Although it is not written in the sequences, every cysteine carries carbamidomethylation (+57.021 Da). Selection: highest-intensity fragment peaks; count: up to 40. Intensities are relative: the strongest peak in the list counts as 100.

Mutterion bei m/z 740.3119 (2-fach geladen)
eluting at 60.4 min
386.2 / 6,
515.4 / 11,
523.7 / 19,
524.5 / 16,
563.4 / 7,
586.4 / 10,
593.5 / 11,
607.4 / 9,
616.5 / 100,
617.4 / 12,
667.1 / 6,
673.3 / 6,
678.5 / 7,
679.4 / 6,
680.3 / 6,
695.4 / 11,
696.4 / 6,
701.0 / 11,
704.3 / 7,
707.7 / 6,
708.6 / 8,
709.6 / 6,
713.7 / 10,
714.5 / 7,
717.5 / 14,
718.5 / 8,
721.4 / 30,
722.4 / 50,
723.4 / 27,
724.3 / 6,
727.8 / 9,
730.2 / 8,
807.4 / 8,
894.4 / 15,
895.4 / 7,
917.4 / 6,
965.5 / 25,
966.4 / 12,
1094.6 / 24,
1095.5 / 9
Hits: {"TFHEASEDCIS[Formyl]R": 0.85}
PTMs: formylation on S11 | Monoisotopic mass: 1478.6096 Da | Explained intensity: 45% | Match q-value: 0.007 | Source protein: Tetranectin (CLEC3B, P05452) | Protein positions: 90-101 | Protein's organism: Homo sapiens
Explained peaks:
m/z 515.4: b4
m/z 563.4: y4
m/z 586.4: b5
m/z 607.4: y10-H2O^2+
m/z 616.5: y10^2+
m/z 673.3: b6
m/z 678.5: y5
m/z 807.4: y6
m/z 894.4: y7
m/z 895.4: y7 iso1
m/z 917.4: b8
m/z 965.5: y8
m/z 966.4: y8 iso1
m/z 1094.6: y9
m/z 1095.5: y9 iso1

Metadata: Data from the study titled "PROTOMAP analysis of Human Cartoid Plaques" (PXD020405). Taxon: Homo sapiens. Sample conditions: material: carotid atherosclerotic plaque tissue; clinical group: carotid atherosclerosis; method: SDS-PAGE in-gel tryptic digest, label-free LC-MS/MS; fraction: gel band 21. enzyme=trypsin. Fragmented using CID. The fragment scans are low resolution (about ±0.5 m/z).